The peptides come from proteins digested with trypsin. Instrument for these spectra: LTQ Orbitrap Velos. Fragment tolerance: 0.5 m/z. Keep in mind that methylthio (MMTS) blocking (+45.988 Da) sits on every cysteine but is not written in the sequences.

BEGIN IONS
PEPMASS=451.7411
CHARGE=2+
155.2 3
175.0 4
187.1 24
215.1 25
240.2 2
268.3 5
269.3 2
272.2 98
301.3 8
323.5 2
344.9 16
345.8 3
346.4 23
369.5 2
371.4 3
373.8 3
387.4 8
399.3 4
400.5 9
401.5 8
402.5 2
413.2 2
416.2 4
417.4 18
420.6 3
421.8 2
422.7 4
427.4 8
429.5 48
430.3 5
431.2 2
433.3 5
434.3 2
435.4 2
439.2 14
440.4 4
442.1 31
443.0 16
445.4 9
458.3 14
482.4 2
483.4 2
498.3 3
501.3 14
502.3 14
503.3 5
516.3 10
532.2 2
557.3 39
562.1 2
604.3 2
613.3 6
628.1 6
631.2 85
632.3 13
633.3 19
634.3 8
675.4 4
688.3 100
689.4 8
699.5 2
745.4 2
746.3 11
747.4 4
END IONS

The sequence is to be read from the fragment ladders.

Since the precursor at m/z 451.7411 has charge 2+, its neutral mass is 901.468 Da.

Reading the y ions from the C-terminus, with water plus a proton (19.018) as the start:
y1 175.0: +156.0 = R
y2 272.2: +97.2 = P
y 458.3: +186.1 = possibly W, or A + D, or E + G, or S + V (order not shown)
y 557.3: +99.0 = V
y 688.3: +131.0 = M
Mass difference, last y ion to MH+: 214.2 = possibly D + V, or L/I + T (order not shown)

Starting from a proton (1.007), the b series reads from the N-terminus:
b2 215.1: +214.1 = possibly D + V, or L/I + T (order not shown)
b3 346.4: +131.3 = M
b4 445.4: +99.0 = V
b5 516.3: +70.9 = A
b6 631.2: +114.9 = D
Last b ion to MH+ minus water: 253.3 = possibly P + R (order not shown)

Result: <214.1>MVADPR, incomplete where a mass is shown.

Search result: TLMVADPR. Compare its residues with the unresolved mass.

Gap 214.1 -> TL (214.132)
Its calculated mass is 901.469 Da, and the precursor gives 901.468.

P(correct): 99%
Labelled peaks: 175.0 y(1), 187.1 a(2), 215.1 b(2), 272.2 y(2), 344.9 y(6)²⁺, 346.4 b(3), 445.4 b(4), 458.3 y(4), 498.3 b(5)-H2O, 516.3 b(5), 557.3 y(5), 613.3 b(6)-H2O, 631.2 b(6), 632.3 b(6)+i, 688.3 y(6), 689.4 y(6)+i